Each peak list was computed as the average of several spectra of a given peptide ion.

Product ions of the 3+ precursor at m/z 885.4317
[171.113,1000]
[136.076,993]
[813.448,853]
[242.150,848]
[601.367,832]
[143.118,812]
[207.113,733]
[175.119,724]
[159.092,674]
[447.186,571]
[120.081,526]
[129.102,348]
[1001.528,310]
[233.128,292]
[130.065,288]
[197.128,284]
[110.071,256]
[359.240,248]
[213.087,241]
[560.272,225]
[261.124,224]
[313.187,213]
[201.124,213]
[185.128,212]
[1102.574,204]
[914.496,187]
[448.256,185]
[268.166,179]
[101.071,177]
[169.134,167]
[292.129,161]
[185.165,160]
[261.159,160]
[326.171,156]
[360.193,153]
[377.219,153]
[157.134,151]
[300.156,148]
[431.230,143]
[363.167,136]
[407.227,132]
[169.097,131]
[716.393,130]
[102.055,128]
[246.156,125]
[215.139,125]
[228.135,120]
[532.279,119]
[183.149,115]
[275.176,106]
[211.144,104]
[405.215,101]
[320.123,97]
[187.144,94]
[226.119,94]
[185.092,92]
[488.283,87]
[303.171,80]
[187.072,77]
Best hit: GLAYAPYADLVWCETSTPDLELAR
Reliability: confident
Intensity explained: 67%
Cleavages seen: 13 of 23
Protein match: Isocitrate lyase (aceA, P0A9G6)
Annotated peaks: 102.055 Imm-E, 136.076 Imm-Y, 143.118 a2, 157.134 int(LA-CO), 159.092 Imm-W, 169.097 int(AP), 171.113 b2, 175.119 y1, 185.092 int(PD-CO), 185.128 int(LA), 187.072 int(AD), 213.087 int(PD), 233.128 int(PY-CO), 242.150 b3, 246.156 y2, 261.124 int(PY), 300.156 int(ADL), 326.171 int(PDL), 359.240 y3, 377.219 a4, 405.215 b4, 407.227 y7²⁺, 447.186 int(PYAD), 488.283 y4, 560.272 int(PYADL), 601.367 y5, 716.393 y6, 813.448 y7, 914.496 y8, 1001.528 y9, 1102.574 y10

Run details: The biological material was derived from Escherichia coli. The spectra were recorded with HCD fragmentation.